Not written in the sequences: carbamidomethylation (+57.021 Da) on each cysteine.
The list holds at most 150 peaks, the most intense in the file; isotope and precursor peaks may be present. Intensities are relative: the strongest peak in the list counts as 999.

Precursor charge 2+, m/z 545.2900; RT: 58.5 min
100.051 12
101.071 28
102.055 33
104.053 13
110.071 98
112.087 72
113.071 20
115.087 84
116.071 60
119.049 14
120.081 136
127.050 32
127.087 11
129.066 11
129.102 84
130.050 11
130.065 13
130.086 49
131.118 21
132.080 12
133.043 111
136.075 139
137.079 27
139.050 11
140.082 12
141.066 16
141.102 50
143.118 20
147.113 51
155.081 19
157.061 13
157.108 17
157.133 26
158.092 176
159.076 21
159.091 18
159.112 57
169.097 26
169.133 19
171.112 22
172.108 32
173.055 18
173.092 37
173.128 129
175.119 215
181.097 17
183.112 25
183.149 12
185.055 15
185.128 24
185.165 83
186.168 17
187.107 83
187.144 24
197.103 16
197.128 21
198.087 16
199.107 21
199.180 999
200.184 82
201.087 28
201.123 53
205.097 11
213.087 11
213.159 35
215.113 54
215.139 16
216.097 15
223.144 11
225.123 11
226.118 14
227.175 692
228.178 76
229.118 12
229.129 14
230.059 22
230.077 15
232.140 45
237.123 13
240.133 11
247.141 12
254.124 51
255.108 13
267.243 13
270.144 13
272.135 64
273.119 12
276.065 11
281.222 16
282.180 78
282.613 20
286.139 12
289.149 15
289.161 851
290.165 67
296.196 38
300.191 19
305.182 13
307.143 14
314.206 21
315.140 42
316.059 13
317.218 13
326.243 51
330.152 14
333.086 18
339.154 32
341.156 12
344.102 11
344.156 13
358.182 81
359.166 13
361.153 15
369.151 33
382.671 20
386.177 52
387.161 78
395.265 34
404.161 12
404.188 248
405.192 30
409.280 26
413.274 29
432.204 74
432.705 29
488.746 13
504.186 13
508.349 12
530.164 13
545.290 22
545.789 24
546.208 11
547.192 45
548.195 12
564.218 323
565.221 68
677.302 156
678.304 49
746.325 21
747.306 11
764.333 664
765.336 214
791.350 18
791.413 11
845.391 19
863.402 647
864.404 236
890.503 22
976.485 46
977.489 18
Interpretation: LLVSLCN(deam)GGR, probability 99%
Elemental formula: C45H80N14O15S | Calculated mass: 1088.5648 Da | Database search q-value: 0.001 | Protein's organism: Brugia malayi | Measured neutral mass: 1088.565 Da
Peaks accounted for:
y1	175.119
y2	232.140
y3	289.161
y4	404.188
y5	564.218
y5++	282.613
y6	677.302
y6++	339.154
y7	764.333
y7++	382.671
y8	863.402
y8++	432.204
y9	976.485
y9++	488.746
b2	227.175
b3	326.243
b4	413.274
y1-H2O	157.108
y1-NH3	158.092
y2-NH3	215.113
y3-NH3	272.135
y4-H2O	386.177
y4-NH3	387.161
y5-NH3	547.192
y7-H2O	746.325
y7-NH3	747.306
y8-H2O	845.391
b4-H2O	395.265
b5-H2O	508.349
a2	199.180
precursor++	545.290
internal-VS-CO	159.112
internal-VS-H2O	169.097
internal-N(deam)G	173.055
internal-SL-CO	173.128
internal-SL-H2O	183.112
internal-LV-CO	185.165
internal-VS	187.107
internal-SL	201.123
internal-LV	213.159
internal-N(deam)GG	230.077
internal-CN(deam)	276.065
internal-LVS-H2O	282.180
internal-LVS	300.191
internal-CN(deam)G	333.086
internal-SLC	361.153
immonium R-NH3	112.087
immonium C(cam)	133.043
internal-LV-CO 13C	186.168
a2 13C	200.184
b2 13C	228.178
y3 13C	290.165
y4 13C	405.192
y8++ 13C	432.705
precursor++ 13C	545.789
y5-NH3 13C	548.195
y5 13C	565.221
y6 13C	678.304
y7 13C	765.336
y8 13C	864.404
y9 13C	977.489

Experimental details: The sample originates from Brugia malayi. Sample details: material: microfilariae; time: microfilariae; treatment: PNGase F deglycosylation in 18O water; extract: total tryptic peptides (no enrichment). The enzyme used for digestion was trypsin. MS/MS on Q Exactive, fragmentation by HCD.